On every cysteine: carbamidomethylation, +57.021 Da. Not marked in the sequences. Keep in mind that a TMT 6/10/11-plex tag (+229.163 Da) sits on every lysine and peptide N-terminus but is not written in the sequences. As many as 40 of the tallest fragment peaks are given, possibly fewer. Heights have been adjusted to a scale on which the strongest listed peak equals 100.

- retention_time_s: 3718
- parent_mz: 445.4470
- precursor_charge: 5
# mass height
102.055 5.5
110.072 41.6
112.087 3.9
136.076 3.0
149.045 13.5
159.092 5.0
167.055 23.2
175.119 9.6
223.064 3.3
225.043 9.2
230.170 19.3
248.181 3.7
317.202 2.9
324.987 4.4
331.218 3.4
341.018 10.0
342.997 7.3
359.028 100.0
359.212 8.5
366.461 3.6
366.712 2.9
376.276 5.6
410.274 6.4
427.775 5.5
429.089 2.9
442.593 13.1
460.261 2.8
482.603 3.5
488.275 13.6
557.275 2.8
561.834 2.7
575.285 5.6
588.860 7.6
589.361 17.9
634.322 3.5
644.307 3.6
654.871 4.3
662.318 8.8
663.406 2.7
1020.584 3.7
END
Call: EESSVHWERPQKPR [0.99]
Elemental formula: C92[13C]8H157N27[15N]2O28
Monoisotopic mass: 2222.1962 Da
Error: +1.1 ppm
Backbone bonds with an ion: 7 of 13
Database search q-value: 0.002
Organism: Canis lupus
Annotation: 175.119 (y1) | 427.775 (y5 2+) | 442.593 (y8 3+) | 488.275 (y9 3+) | 359.212 (b1) | 575.285 (b3) | 662.318 (b4) | 561.834 (y7-NH3 2+) | 654.871 (y8-NH3 2+) | 557.275 (b3-H2O) | 644.307 (b4-H2O) | 331.218 (a1) | 460.261 (a2) | 634.322 (a4) | 102.055 (Imm-E) | 110.072 (Imm-H) | 112.087 (Imm-R-NH3) | 159.092 (Imm-W) | 230.170 (whole tag)

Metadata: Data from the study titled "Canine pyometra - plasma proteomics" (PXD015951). The sample is from Canis lupus familiaris. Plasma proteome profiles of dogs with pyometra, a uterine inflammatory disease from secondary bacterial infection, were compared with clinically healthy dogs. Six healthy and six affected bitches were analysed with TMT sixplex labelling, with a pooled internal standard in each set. The sample: material: blood plasma. Enzyme: trypsin. Which instrument? Q Exactive Plus.